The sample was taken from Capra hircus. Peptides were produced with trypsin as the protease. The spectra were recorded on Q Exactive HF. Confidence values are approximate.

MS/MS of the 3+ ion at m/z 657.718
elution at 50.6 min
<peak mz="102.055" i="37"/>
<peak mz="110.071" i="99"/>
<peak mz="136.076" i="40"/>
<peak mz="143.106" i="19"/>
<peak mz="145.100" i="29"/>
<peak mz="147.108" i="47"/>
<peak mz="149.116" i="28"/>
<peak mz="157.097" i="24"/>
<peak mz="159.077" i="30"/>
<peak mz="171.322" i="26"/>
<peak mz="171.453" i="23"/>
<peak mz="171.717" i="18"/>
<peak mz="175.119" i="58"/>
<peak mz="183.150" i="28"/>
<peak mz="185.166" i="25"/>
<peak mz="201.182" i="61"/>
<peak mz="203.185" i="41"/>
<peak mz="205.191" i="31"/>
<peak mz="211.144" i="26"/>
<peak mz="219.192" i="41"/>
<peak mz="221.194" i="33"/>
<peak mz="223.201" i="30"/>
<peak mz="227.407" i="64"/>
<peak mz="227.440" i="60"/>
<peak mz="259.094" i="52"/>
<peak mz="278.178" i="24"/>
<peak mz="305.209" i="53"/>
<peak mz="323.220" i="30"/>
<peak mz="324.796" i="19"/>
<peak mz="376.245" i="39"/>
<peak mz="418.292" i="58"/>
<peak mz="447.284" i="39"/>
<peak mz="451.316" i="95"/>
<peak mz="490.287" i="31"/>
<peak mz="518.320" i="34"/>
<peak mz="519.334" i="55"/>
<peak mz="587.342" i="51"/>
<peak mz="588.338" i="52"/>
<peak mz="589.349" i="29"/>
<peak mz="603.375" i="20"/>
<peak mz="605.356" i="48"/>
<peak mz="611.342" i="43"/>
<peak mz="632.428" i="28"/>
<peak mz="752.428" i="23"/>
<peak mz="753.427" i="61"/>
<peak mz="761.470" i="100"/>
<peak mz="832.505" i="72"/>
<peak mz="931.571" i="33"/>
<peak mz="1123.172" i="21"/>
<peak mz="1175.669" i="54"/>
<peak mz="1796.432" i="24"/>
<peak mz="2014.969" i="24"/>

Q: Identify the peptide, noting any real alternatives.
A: [+304.2054]-ITLEAVLNTTC[+57.0215]K[+304.2054]
Est. probability: 99%

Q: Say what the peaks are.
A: imm. E = 102.055, cleaved tag = 305.209, b(1) = 418.292, y(1) = 451.316, b(2) = 519.334, y(2) = 611.342, b(3) = 632.428, b(4) = 761.470, b(5) = 832.505, b(6) = 931.571